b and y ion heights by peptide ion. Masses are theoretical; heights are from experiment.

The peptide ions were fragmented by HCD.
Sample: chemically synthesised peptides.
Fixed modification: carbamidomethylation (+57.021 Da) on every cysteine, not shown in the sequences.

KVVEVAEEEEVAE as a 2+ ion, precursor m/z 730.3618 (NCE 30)
148.0604, 57 [y1+]
219.0975, 100 [y2+]
228.1707, 3 [b2+]
318.1660, 7 [y3+]
327.2391, 10 [b3+]
378.2185, 1 [b7++]
442.7398, 3 [b8++]
447.2086, 2 [y4+]
456.2816, 11 [b4+]
507.2611, 11 [b9++]
555.3501, 33 [b5+]
571.7824, 17 [b10++]
576.2512, 1 [y5+]
621.3167, 2 [b11++]
626.3872, 16 [b6+]
656.8352, 1 [b12++]
705.2938, 1 [y6+]
755.4298, 20 [b7+]
884.4724, 23 [b8+]
1013.5150, 32 [b9+]
1142.5576, 100 [b10+]
1241.6260, 30 [b11+]
1312.6631, 5 [b12+]

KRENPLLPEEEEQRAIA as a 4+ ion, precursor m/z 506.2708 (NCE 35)
203.1390, 6 [y2+]
264.6481, 1 [b4++]
274.1761, 1 [y3+]
279.6715, 1 [y5++]
285.2033, 1 [b2+]
313.1745, 7 [b5++]
316.8590, 1 [b8+++]
344.1928, 1 [y6++]
359.8732, 1 [b9+++]
369.7165, 65 [b6++]
426.2585, 100 [b7++]
430.2773, 9 [y4+]
474.7849, 13 [b8++]
528.2889, 7 [b4+]
539.3062, 25 [b9++]
558.3358, 26 [y5+]
583.6357, 4 [b14+++]
586.2831, 2 [y10++]
603.8275, 14 [b10++]
607.3148, 2 [b15+++]
625.3416, 2 [b5+]
668.3488, 4 [b11++]
687.3784, 21 [y6+]
699.3672, 2 [y12++]
732.8701, 1 [b12++]
738.4257, 13 [b6+]
816.4210, 9 [y7+]
851.5098, 39 [b7+]
874.9500, 1 [b14++]
910.4685, 3 [b15++]
945.4636, 2 [y8+]
1077.6051, 1 [b9+]

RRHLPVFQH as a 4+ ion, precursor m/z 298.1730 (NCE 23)
150.7610, 1 [b3+++]
156.0768, 25 [y1+]
157.1084, 1 [b2++]
188.4557, 3 [b4+++]
216.1055, 2 [y3++]
220.8066, 4 [b5+++]
225.6378, 16 [b3++]
253.8294, 1 [b6+++]
282.1799, 100 [b4++]
284.1353, 3 [y2+]
313.2095, 2 [b2+]
314.1661, 2 [y5++]
330.7063, 12 [b5++]
380.2405, 14 [b6++]
431.2037, 19 [y3+]
450.2684, 1 [b3+]
453.7747, 1 [b7++]
530.2722, 2 [y4+]
563.3525, 1 [b4+]
627.3250, 1 [y5+]

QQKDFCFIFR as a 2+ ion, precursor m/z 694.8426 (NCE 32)
175.1190, 40 [y1+]
257.1244, 8 [b2+]
322.1874, 22 [y2+]
435.2714, 15 [y3+]
566.7841, 26 [y8++]
582.3398, 25 [y4+]
742.3705, 36 [y5+]
889.4389, 84 [y6+]
1004.4658, 100 [y7+]
1132.5608, 72 [y8+]

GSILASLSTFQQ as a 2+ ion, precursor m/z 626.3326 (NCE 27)
145.0608, 1 [b2+]
147.0764, 100 [y1+]
258.1448, 59 [b3+]
275.1350, 77 [y2+]
371.2289, 36 [b4+]
422.2034, 33 [y3+]
442.2660, 29 [b5+]
523.2511, 22 [y4+]
529.2980, 15 [b6+]
610.2831, 49 [y5+]
642.3821, 11 [b7+]
723.3672, 24 [y6+]
729.4141, 5 [b8+]
810.3992, 35 [y7+]
830.4618, 5 [b9+]
881.4363, 25 [y8+]
977.5302, 6 [b10+]
994.5204, 10 [y9+]
1105.5887, 3 [b11+]

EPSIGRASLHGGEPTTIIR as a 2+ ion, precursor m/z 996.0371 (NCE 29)
175.1190, 8 [y1+]
288.2030, 1 [y2+]
314.1347, 1 [b3+]
401.2871, 1 [y3+]
502.3347, 1 [y4+]
640.3413, 1 [b6+]
646.3231, 1 [b13++]
700.4352, 11 [y6+]
782.9313, 1 [y15++]
795.8972, 1 [b16++]
798.4105, 1 [b8+]
839.4734, 1 [y16++]
852.4392, 1 [b17++]
882.9894, 4 [y17++]
908.9813, 2 [b18++]
911.4945, 1 [b9+]
931.5157, 100 [y18++]
943.5208, 2 [y9+]
1048.5535, 1 [b10+]
1080.5796, 2 [y10+]
1162.5963, 1 [b12+]
1193.6637, 1 [y11+]
1280.6957, 1 [y12+]
1291.6389, 5 [b13+]
1351.7328, 2 [y13+]
1816.9552, 1 [b18+]